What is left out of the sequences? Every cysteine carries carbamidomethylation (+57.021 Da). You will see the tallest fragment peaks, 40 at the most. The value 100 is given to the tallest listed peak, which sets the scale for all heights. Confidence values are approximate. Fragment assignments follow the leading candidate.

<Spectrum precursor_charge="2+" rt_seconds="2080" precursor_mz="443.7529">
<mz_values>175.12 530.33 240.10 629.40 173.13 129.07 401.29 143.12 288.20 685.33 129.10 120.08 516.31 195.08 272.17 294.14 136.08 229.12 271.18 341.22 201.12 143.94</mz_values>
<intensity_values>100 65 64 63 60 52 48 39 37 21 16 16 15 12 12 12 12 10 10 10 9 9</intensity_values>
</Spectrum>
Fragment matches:
m/z 175.12: y1
m/z 288.20: y2
m/z 401.29: y3
m/z 530.33: y4
m/z 629.40: y5
m/z 271.18: y2-NH3
m/z 240.10: b2-H2O
m/z 201.12: internal-VE-CO
m/z 229.12: internal-VE
Best candidate: EQVELLR
How sure: highly likely, 85%
Close rivals: another sequence or form - less likely, 15%
Modified residues: none | Calculated mass: 885.4920 Da | Precursor mass error: -0.8 ppm | Bonds covered: 5 of 6 | Measured neutral mass: 885.491 Da

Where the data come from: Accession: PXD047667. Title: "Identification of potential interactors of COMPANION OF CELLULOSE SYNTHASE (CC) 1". The specimen is from Arabidopsis thaliana. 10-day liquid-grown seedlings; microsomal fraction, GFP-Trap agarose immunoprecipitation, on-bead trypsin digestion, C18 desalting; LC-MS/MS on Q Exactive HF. Sample conditions: material: seedlings; time: 10 days growth; medium: liquid half-strength Murashige and Skoog with 1% sucrose; extract: microsomal fraction, anti-GFP immunoprecipitation. The digestion used trypsin. Instrument used: Q Exactive HF. Fragmentation used: HCD.